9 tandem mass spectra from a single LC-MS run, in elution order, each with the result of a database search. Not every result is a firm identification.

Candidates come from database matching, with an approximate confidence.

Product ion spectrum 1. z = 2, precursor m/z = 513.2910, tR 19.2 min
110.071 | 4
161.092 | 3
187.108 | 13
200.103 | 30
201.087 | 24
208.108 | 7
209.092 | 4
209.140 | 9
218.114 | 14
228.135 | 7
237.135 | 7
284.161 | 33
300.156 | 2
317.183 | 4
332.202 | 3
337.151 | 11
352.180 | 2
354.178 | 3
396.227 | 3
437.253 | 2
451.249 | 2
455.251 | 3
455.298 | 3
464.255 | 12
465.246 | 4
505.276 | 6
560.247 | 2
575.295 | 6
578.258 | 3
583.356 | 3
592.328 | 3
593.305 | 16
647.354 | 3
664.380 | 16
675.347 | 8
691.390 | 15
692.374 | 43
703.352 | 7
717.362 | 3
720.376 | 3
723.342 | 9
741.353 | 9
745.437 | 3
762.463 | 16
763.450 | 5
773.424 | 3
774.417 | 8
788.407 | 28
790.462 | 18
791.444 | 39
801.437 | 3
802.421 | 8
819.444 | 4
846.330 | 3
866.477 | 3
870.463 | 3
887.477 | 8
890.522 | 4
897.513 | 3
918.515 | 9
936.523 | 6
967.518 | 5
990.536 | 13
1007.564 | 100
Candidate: QPQKQVVQA
Reliability: 0.99
Close rivals: none found
Backbone bonds with an ion: 5 of 8; From protein: Ubiquitin-associated protein 2 (UBAP2, Q5T6F2); Residues whose order the peaks leave open: P2-Q3, K4-V6
Peak labels:
y2 218.114
y3 317.183
y8 897.513
b3 354.178
b8 936.523
y2-H2O 200.103
y2-NH3 201.087
y3-NH3 300.156
b2-H2O 208.108
b2-NH3 209.092
b3-NH3 337.151
b4-NH3 465.246
b5-NH3 593.305
b6-H2O 691.390
b6-NH3 692.374
b7-H2O 790.462
b7-NH3 791.444
b7-NH3++ 396.227
b8-H2O 918.515
internal-KQVV 455.298

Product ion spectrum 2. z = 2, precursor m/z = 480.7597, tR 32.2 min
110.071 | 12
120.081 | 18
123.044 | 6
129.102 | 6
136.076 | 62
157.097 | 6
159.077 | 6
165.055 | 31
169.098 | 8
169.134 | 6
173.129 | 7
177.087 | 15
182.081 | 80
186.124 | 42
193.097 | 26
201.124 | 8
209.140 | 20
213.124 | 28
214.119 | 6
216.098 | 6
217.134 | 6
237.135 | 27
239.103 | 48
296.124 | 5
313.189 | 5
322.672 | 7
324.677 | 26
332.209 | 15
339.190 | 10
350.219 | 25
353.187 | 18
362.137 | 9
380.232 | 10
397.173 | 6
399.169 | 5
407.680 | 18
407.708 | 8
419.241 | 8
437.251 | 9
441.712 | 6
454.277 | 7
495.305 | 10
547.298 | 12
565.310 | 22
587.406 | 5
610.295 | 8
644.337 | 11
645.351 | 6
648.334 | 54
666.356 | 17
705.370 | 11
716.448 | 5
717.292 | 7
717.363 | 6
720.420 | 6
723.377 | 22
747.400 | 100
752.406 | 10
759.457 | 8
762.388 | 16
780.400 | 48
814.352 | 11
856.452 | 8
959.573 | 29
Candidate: NVVSVDTAR
Reliability: 0.75
Close rivals: none found
Peak labels:
y6 648.334
y7 747.400
b2 214.119
b3 313.189
a2 186.124
Probable co-eluting peptide: HVISQTGGY (2+, m/z 481.24): y1 182.081, b2 237.135, y2 239.103, y3 296.124, b3 350.219, y4 397.173, b4 437.251, b5 565.310, b6 666.356, b7 723.377, b8 780.400

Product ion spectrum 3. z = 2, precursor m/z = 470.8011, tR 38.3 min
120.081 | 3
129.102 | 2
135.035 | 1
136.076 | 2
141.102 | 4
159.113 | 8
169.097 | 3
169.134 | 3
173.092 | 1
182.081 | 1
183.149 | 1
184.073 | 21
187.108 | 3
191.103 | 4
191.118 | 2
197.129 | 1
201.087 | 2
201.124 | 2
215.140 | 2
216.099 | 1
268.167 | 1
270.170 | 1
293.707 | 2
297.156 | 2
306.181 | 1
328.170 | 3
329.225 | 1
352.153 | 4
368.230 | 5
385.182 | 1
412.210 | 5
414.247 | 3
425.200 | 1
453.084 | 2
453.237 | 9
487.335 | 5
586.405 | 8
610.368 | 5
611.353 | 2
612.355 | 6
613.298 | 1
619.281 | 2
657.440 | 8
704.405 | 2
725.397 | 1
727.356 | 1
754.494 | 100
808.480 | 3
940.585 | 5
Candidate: SVPAVAKLR
Reliability: 0.98
Close rivals: none found
Backbone bonds with an ion: 4 of 8; From protein: Lon protease homolog 2, peroxisomal (LONP2, Q86WA8); Residues whose order the peaks leave open: S1-V2, A6-R9
Peak labels:
y4 487.335
y5 586.405
y5++ 293.707
y6 657.440
y6++ 329.225
y7 754.494
b2 187.108
b2-H2O 169.097
a2 159.113
internal-VP-CO 169.134
internal-VP 197.129
internal-VPA 268.167

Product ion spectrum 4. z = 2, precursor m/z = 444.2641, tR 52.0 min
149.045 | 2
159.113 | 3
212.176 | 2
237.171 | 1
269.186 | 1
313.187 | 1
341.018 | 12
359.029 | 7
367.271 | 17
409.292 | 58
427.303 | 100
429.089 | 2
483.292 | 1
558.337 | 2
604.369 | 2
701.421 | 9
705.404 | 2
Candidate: SVPSAKVSL
Reliability: 0.90
Close rivals: none found
Backbone bonds with an ion: 2 of 8; From protein: Cyclin-T1 (CCNT1, O60563); Residues whose order the peaks leave open: S1-V2, S4-L9
Peak labels:
y6 604.369
y7 701.421
a2 159.113

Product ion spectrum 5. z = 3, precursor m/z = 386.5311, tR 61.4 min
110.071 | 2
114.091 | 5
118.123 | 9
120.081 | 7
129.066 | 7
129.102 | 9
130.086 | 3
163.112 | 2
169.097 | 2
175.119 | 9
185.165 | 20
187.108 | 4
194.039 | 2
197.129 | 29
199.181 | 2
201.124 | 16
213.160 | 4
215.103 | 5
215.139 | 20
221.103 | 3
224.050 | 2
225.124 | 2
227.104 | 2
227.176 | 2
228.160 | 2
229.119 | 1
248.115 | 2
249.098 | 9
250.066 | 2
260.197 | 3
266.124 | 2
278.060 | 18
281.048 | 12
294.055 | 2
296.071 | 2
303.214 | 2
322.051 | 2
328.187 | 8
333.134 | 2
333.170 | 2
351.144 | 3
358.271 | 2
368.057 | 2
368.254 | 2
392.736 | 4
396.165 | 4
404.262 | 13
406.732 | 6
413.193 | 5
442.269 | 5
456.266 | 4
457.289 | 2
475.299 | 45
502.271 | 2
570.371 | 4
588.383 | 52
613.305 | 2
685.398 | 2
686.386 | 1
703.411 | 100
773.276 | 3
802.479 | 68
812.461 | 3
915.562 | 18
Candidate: QHFPEQMKL
Reliability: 0.85
Close rivals: none found
Backbone bonds with an ion: 3 of 8; From protein: TATA box-binding protein-associated factor RNA polymerase I subunit B (TAF1B, Q53T94); Residues whose order the peaks leave open: Q1-H2, P4-M7, K8-L9
Peak labels:
y2 260.197
b2 266.124
b3 413.193
y1-H2O 114.091
y4-NH3 502.271
b2-H2O 248.115
b2-NH3 249.098
b3-NH3 396.165
imm H 110.071
imm F 120.081

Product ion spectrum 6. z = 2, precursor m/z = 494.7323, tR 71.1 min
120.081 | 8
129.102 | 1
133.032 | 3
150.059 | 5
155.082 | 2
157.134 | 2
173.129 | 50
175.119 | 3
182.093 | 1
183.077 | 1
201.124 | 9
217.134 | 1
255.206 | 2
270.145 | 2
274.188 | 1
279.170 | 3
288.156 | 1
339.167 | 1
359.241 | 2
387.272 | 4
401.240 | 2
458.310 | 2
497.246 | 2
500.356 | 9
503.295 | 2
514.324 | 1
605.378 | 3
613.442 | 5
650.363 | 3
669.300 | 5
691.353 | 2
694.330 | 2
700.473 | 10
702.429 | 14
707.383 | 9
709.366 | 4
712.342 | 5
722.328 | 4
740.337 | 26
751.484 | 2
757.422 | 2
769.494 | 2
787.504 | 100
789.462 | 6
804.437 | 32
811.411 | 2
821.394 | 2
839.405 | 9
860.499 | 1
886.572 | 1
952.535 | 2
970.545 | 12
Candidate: THGPFEAVM
Reliability: 0.90
Close rivals: none found
Backbone bonds with an ion: 3 of 8; From protein: E3 ubiquitin-protein ligase RNF213 (RNF213, Q63HN8); Residues whose order the peaks leave open: T1-E6
Peak labels:
y1 150.059
b6 669.300
b7 740.337
b8 839.405
b7-H2O 722.328
b8-H2O 821.394
a7 712.342
a8 811.411
imm F 120.081
Probable co-eluting peptide: TVSSLIIVR (2+, m/z 494.31): y1 175.119, b2 201.124, y2 274.188, b3 288.156, y3 387.272, y4 500.356, y5 613.442, y6 700.473, y7 787.504, y8 886.572

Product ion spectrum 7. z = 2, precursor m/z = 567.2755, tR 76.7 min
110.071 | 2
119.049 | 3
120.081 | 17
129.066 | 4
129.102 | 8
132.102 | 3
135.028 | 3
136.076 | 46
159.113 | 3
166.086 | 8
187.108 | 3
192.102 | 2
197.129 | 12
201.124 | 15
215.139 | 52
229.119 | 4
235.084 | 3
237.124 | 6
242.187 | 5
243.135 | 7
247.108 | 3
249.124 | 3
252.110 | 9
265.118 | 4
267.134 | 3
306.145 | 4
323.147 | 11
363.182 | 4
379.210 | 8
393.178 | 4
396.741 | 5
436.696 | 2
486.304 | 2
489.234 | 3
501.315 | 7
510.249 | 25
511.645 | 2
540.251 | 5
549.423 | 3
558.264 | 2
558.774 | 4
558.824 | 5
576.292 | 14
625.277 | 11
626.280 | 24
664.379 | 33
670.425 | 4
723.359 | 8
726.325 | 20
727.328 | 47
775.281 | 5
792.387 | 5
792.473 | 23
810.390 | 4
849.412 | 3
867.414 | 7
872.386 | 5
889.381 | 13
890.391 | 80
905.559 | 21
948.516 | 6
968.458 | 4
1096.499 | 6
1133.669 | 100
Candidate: NHAPGVFSGTF
Reliability: 0.99
Close rivals: none found
Backbone bonds with an ion: 8 of 10; From protein: Midnolin (MIDN, Q504T8); Residues whose order the peaks leave open: P4-V6
Peak labels:
y1 166.086
y2 267.134
y5 558.264
y10++ 510.249
b2 252.110
b3 323.147
b6 576.292
b7 723.359
b8 810.390
b9 867.414
b10 968.458
y2-H2O 249.124
y3-H2O 306.145
y4-H2O 393.178
y5-H2O 540.251
b2-NH3 235.084
b8-H2O 792.387
b9-H2O 849.412
imm H 110.071
imm F 120.081

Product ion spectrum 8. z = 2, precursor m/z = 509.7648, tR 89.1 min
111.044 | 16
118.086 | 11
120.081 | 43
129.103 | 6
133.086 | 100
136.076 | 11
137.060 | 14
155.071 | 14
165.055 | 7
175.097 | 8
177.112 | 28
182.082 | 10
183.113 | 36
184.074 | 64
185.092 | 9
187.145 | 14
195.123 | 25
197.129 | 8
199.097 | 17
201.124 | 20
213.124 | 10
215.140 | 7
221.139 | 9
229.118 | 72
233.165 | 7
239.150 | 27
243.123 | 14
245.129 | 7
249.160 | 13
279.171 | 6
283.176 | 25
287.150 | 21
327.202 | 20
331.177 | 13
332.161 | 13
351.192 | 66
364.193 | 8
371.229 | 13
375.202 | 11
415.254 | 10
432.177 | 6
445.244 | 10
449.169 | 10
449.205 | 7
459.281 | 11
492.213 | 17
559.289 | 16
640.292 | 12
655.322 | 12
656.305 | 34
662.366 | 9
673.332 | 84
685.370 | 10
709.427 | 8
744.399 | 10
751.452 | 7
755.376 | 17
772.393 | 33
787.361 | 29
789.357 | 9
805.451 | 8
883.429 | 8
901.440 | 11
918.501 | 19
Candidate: SPFLNNVEV
Reliability: 0.99
Close rivals: none found
Backbone bonds with an ion: 7 of 8; From protein: Solute carrier family 12 member 7 (SLC12A7, Q9Y666); Residues whose order the peaks leave open: S1-P2
Peak labels:
y1 118.086
b2 185.092
b3 332.161
b4 445.244
b5 559.289
b6 673.332
b7 772.393
b8 901.440
y2-H2O 229.118
b6-H2O 655.322
b6-NH3 656.305
b7-NH3 755.376
b8-H2O 883.429
internal-FLN 375.202
internal-PFLNNV 685.370
imm F 120.081

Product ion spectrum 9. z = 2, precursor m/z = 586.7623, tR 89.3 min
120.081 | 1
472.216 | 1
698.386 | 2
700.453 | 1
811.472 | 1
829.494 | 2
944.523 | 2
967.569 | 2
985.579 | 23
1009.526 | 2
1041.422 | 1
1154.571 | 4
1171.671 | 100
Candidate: SHEGSWWGGGI
Reliability: 0.60
Close rivals: none found
Peak labels:
b10 1041.422

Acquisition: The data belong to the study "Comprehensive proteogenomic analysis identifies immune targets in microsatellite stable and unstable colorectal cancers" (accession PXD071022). The specimen is from Homo sapiens. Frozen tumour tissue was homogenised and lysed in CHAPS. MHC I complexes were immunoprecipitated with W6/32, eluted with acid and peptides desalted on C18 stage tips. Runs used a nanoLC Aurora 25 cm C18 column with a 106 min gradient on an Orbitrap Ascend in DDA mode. The experiment did not involve protease digestion of the sample. Recorded on Orbitrap Ascend.